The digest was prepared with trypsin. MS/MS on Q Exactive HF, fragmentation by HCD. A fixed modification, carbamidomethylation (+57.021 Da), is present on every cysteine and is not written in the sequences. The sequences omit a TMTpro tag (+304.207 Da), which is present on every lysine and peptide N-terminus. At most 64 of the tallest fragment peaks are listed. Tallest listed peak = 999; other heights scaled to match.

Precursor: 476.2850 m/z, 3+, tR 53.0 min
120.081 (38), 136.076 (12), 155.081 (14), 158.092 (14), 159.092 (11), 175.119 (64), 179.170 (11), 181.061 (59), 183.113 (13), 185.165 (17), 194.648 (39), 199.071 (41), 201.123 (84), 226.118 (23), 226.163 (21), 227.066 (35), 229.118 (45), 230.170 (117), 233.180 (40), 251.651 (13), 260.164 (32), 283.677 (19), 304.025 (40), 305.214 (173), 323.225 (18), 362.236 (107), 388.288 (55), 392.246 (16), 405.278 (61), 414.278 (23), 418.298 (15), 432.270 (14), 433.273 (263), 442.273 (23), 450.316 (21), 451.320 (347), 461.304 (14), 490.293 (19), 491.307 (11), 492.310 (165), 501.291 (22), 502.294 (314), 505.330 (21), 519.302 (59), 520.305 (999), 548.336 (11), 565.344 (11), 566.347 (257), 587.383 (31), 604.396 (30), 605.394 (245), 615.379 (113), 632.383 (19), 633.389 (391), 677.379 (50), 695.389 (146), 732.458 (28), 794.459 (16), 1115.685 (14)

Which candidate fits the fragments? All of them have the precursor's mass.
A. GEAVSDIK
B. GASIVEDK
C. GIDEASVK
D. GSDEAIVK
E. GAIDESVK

Answer: B (GASIVEDK). b and y ions matched: 4 for A, 11 for B, 3 for C, 3 for D and 4 for E.

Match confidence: confident
Ion assignments: 183.113 is internal SI-H2O, 201.123 is internal SI, 226.163 is y1++, 229.118 is internal VE, 283.677 is y2++, 305.214 is intact tag, 362.236 is b1, 405.278 is a2, 433.273 is b2, 451.320 is y1, 492.310 is a3, 502.294 is b3-H2O, 520.305 is b3, 548.336 is y2-H2O, 566.347 is y2, 605.394 is a4, 615.379 is b4-H2O, 633.389 is b4, 677.379 is y3-H2O, 695.389 is y3, 732.458 is b5, 794.459 is y4